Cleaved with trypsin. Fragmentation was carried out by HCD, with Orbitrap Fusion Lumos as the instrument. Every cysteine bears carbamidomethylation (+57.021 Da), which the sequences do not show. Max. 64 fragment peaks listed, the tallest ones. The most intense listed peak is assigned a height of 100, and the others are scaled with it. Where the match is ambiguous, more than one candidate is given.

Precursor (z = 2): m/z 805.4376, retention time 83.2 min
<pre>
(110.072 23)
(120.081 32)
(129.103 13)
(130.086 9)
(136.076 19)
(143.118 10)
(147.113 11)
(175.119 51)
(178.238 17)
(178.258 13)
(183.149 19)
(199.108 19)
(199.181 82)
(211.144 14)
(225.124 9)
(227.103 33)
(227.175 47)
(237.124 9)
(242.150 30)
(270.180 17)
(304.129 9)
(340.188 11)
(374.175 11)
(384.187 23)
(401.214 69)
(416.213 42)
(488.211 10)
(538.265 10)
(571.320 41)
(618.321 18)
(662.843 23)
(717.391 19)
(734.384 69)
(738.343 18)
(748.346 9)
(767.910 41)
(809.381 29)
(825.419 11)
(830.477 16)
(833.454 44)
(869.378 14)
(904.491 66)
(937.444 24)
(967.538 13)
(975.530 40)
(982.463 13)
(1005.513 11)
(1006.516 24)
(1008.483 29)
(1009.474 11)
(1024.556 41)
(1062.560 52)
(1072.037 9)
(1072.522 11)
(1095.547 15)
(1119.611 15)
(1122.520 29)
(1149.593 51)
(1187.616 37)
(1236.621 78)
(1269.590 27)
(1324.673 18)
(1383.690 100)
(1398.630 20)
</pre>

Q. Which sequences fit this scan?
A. LIFSSSAAVYGIPER [99%]

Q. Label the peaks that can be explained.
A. y13 = 1383.690 | a2 = 199.181 | y12 = 1236.621 | y3 = 401.214 | y6 = 734.384 | y8 = 904.491 | y10 = 1062.560 | y1 = 175.119 | y11 = 1149.593 | b2 = 227.175 | y7 = 833.454 | y5 = 571.320 | y9 = 975.530 | PE internal = 227.103 | F immonium = 120.081 | AAV internal = 242.150 | y3-NH3 = 384.187 | IP-CO internal = 183.149 | PE-CO internal = 199.108 | Y immonium = 136.076 | IP internal = 211.144 | IPE internal = 340.188

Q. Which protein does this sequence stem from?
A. UDP-glucose 4-epimerase (Moth_0673, Q2RKP1), residues 112 to 126; the same sequence is also encoded elsewhere (other genes: 2).